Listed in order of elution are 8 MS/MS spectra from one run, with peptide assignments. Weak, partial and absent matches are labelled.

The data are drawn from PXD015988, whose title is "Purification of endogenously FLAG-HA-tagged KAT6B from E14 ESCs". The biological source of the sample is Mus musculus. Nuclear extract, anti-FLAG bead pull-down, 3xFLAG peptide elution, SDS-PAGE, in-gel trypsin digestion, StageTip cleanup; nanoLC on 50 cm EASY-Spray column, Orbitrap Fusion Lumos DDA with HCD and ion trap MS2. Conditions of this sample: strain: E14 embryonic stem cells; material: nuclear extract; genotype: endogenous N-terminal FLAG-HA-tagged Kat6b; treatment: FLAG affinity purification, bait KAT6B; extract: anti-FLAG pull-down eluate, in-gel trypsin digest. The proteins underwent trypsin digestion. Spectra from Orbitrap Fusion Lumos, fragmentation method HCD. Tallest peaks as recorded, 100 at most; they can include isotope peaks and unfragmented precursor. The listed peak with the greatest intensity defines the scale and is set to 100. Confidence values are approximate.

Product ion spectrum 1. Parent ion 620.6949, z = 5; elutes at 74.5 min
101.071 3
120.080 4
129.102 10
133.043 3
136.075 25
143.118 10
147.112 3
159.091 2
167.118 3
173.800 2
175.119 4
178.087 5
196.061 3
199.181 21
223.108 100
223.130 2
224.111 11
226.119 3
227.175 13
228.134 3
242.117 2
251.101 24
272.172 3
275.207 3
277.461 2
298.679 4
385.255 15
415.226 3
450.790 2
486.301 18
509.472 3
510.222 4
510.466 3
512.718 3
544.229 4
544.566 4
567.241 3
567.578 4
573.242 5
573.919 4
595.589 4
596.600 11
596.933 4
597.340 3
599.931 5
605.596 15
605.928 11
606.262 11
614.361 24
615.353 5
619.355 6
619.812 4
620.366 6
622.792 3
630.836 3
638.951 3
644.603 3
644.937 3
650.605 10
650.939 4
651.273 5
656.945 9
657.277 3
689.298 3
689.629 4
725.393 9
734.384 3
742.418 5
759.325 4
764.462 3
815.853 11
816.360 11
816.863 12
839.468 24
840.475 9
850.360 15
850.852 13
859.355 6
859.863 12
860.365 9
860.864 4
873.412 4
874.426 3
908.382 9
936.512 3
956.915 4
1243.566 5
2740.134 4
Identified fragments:
imm. Q: 101.071
imm. Y: 136.075
y1: 175.119
a2: 223.108
a2 isotope: 224.111
internal PQ: 226.119
b2: 251.101
y5-H2O++: 298.679
y3: 385.255
y4: 486.301
y5-NH3: 597.340
y5: 614.361
y6-NH3: 725.393
y6: 742.418
y7: 839.468
y7 isotope: 840.475
y15++: 874.426
y8: 936.512
Shortlist:
1. SYSGIEYHLYHYDHDSPPPPQQTPLR via the M+2 peak 0.90
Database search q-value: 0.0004
Source protein: Peregrin (Brpf1, B2RRD7)

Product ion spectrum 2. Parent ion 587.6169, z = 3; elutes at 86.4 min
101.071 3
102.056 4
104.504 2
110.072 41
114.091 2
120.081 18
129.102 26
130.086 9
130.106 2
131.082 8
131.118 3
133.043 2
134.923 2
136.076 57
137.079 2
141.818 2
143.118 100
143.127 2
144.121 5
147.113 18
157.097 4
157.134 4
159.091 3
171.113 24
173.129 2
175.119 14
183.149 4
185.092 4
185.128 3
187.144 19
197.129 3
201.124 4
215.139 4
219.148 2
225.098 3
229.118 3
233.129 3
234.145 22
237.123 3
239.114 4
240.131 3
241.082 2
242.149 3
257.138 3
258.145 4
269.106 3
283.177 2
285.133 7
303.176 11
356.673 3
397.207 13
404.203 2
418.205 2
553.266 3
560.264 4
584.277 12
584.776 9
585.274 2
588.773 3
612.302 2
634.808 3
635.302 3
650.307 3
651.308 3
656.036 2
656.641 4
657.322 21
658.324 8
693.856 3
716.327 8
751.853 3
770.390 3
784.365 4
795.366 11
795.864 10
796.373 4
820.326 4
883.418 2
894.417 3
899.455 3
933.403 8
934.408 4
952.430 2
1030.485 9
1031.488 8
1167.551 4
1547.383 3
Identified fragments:
imm. E: 102.056
imm. H: 110.072
y1-H2O: 129.102
y1-NH3: 130.086
y1-H2O isotope: 130.106
imm. Y: 136.076
imm. Y isotope: 137.079
a2: 143.118
a2 isotope: 144.121
y1: 147.113
b2: 171.113
internal LS-CO: 173.129
internal LS: 201.124
y2: 234.145
internal TH: 239.114
b3-H2O: 240.131
b3: 258.145
internal HM: 269.106
b7-H2O++: 356.673
y3: 397.207
y4: 560.264
y9++: 584.277
y9++ isotope: 584.776
y9++ 2nd isotope: 585.274
y10++: 634.808
y5: 657.322
y5 isotope: 658.324
y11++: 716.327
y12++: 751.853
y13++: 795.366
y13++ isotope: 795.864
y13++ 2nd isotope: 796.373
y7: 899.455
y8: 1030.485
y8 isotope: 1031.488
y9: 1167.551
Shortlist:
1. GLSAYTHMELPYYSK via the M+1 peak 0.99
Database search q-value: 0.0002
Source protein: Origin recognition complex subunit 5 (Orc5, Q9WUV0)

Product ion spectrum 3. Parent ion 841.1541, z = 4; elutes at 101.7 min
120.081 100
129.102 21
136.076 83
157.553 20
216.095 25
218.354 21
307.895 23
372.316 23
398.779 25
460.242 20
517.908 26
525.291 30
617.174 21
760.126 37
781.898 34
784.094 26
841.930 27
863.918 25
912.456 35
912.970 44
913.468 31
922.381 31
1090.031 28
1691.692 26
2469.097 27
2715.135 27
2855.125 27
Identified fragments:
imm. F: 120.081
imm. Y: 136.076
y4: 460.242
b4: 525.291
b15++: 912.456
y8: 922.381
b18++: 1090.031
Shortlist:
1. RRPDHPEFNPTTLYVPEEFLNSC[Carbamidomethyl]TPGMR via the M+1 peak 0.60

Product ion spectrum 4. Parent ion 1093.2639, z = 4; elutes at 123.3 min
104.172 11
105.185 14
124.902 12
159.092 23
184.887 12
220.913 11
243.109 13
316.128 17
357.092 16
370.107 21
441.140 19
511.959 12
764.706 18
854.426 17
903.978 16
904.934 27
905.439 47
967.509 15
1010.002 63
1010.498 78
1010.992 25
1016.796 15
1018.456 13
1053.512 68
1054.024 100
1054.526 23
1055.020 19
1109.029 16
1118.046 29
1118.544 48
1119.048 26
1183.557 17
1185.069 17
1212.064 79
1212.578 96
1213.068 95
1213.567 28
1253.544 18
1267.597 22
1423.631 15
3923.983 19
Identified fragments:
imm. W: 159.092
internal NQ: 243.109
internal WE: 316.128
b8: 854.426
y15++: 904.934
y15++ isotope: 905.439
b9: 967.509
y17++: 1010.002
y17++ isotope: 1010.498
y17++ 2nd isotope: 1010.992
y18++: 1053.512
y19-H2O++: 1109.029
y19++: 1118.046
y19++ isotope: 1118.544
y19++ 2nd isotope: 1119.048
y20++: 1183.557
y21++: 1212.064
y22-NH3++: 1267.597
Shortlist:
1. IPQDSIAEIYNQWEEQGMESPLPAEDDNAIREHLC[Carbamidomethyl]IR via the M+3 peak 0.55

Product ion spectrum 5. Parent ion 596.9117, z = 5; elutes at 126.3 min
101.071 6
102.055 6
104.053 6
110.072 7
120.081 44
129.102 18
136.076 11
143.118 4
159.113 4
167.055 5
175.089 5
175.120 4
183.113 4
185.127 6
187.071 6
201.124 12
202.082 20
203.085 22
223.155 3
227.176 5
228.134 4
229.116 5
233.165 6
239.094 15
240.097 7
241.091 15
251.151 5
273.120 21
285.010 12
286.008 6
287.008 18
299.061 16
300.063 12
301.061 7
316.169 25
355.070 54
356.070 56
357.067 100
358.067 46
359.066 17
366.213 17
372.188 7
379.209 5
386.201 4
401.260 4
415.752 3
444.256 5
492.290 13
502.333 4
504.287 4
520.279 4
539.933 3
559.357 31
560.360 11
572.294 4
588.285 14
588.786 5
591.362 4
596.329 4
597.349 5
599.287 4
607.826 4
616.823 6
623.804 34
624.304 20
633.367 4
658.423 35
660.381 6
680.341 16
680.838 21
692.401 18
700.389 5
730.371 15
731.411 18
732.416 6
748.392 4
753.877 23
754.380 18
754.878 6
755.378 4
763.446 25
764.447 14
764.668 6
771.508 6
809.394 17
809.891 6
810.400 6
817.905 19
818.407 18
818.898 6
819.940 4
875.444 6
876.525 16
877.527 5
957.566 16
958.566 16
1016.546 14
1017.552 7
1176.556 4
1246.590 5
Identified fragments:
imm. Q: 101.071
a1: 102.055
imm. H: 110.072
imm. F: 120.081
y1-H2O: 129.102
imm. Y: 136.076
a2: 201.124
b2: 229.116
internal SNA: 273.120
internal VSNA: 372.188
internal SNAI: 386.201
b4: 520.279
b10-H2O++: 572.294
y9++: 588.285
y9++ isotope: 588.786
b11-H2O++: 607.826
b11++: 616.823
y10++: 623.804
y10++ isotope: 624.304
y11++: 680.341
y11++ isotope: 680.838
y5: 700.389
b6-H2O: 730.371
b6: 748.392
y12++: 753.877
y12++ isotope: 754.380
y12++ 2nd isotope: 754.878
y12++ 3rd isotope: 755.378
y13-NH3++: 809.394
y13-NH3++ isotope: 809.891
y13-NH3++ 2nd isotope: 810.400
y13++: 817.905
y13++ isotope: 818.407
y10: 1246.590
Shortlist:
1. EVKYDLLVSNAIQFLASVC[Carbamidomethyl]ERPHYK via the M+1 peak 0.85
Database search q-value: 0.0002
Source protein: Exportin-2 (Cse1l, Q9ERK4)

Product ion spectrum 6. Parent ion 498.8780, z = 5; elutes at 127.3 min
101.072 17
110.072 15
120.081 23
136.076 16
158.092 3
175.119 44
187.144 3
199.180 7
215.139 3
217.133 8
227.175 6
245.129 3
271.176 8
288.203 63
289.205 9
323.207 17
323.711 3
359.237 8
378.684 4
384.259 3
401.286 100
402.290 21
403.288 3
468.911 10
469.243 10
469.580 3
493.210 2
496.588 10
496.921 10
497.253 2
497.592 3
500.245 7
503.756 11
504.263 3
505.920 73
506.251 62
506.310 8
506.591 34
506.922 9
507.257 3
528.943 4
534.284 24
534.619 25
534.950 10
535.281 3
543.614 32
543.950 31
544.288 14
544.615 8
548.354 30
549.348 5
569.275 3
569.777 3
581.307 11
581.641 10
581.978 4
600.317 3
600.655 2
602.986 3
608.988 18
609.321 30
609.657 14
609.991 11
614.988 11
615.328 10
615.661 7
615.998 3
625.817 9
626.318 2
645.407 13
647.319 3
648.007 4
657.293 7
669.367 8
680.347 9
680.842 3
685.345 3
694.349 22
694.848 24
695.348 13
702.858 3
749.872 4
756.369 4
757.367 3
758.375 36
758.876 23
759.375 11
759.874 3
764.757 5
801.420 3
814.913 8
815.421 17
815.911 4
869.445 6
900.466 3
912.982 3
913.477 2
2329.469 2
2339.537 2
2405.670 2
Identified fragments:
imm. Q: 101.072
imm. H: 110.072
imm. F: 120.081
y1-NH3: 158.092
y1: 175.119
internal LT-CO: 187.144
internal IL-CO: 199.180
internal LT: 215.139
internal IL: 227.175
internal ML: 245.129
y2-NH3: 271.176
y2: 288.203
y2 isotope: 289.205
y5++: 323.207
y5++ isotope: 323.711
b6++: 378.684
y3-NH3: 384.259
y3: 401.286
y3 isotope: 402.290
b8++: 503.756
b12+++: 505.920
b12+++ isotope: 506.251
b12+++ 2nd isotope: 506.591
b12+++ 3rd isotope: 506.922
b13+++: 543.614
b13+++ isotope: 543.950
b13+++ 2nd isotope: 544.288
y4: 548.354
b9++: 569.275
b9++ isotope: 569.777
b14+++: 581.307
b14+++ isotope: 581.641
b14+++ 2nd isotope: 581.978
b15+++: 614.988
b15+++ isotope: 615.328
b15+++ 2nd isotope: 615.661
b15+++ 3rd isotope: 615.998
b10++: 625.817
b10++ isotope: 626.318
y5: 645.407
b5: 657.293
b11-H2O++: 685.345
b11++: 694.349
b11++ isotope: 694.848
b11++ 2nd isotope: 695.348
b6: 756.369
b6 isotope: 757.367
b12++: 758.375
b12++ isotope: 758.876
b12++ 2nd isotope: 759.375
b12++ 3rd isotope: 759.874
b13++: 814.913
b13++ isotope: 815.421
b7: 869.445
b15-H2O++: 912.982
b15-H2O++ isotope: 913.477
Shortlist:
1. EREQNVLHMLHQILTPFLLR via the M+3 peak 0.99
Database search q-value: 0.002
Source protein: Lymphocyte-specific helicase (Hells, Q60848)

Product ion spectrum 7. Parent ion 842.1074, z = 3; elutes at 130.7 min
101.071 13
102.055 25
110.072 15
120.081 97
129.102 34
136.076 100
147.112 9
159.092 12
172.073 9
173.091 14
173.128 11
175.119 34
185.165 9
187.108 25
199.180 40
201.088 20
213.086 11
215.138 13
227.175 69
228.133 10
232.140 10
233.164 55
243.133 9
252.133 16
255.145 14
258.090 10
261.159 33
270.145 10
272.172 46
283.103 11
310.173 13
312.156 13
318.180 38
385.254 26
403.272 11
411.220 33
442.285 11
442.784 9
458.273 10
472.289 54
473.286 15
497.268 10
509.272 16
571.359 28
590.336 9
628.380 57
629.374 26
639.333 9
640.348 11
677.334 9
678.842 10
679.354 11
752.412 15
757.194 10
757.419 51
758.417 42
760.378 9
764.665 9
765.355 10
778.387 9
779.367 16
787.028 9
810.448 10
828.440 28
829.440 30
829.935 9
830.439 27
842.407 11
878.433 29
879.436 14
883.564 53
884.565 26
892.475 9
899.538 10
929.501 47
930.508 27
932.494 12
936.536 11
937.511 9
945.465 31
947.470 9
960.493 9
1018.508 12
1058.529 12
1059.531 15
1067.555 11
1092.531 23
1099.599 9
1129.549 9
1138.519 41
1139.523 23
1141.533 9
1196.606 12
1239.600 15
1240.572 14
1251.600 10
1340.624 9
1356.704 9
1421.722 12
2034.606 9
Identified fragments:
imm. E: 102.055
y1-H2O: 129.102
imm. Y: 136.076
y1: 147.112
a2: 199.180
b2: 227.175
y2: 310.173
y3: 411.220
y5: 639.333
y11++: 678.842
y6: 752.412
y8: 936.536
y9: 1099.599
y21-H2O++: 1196.606
Shortlist:
1. LLVPVDVDTNTPC[Carbamidomethyl]YALIEVTYK via the M+1 peak 0.80
2. LLVPVDVDTN[Deamidated]TPC[Carbamidomethyl]YALIEVTYK 0.10
The 1 Da shift has two readings: isotope or deamidation.
Source protein: Anaphase-promoting complex subunit 1 (Anapc1, P53995)

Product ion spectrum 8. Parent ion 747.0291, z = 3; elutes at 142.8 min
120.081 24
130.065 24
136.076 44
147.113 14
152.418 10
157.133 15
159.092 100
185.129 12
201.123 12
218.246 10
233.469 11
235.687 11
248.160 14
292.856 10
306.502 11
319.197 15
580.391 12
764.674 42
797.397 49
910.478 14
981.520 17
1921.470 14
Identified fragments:
imm. F: 120.081
imm. Y: 136.076
y1: 147.113
internal LA-CO: 157.133
imm. W: 159.092
internal LA: 185.129
internal IS: 201.123
y2: 248.160
y3: 319.197
y7: 797.397
y8: 910.478
y9: 981.520
Shortlist:
1. GTSTYDGFGLAWAISDYIATK via the M+2 peak 0.90
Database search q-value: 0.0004
Source protein: DNA mismatch repair protein Msh2 (Msh2, P43247)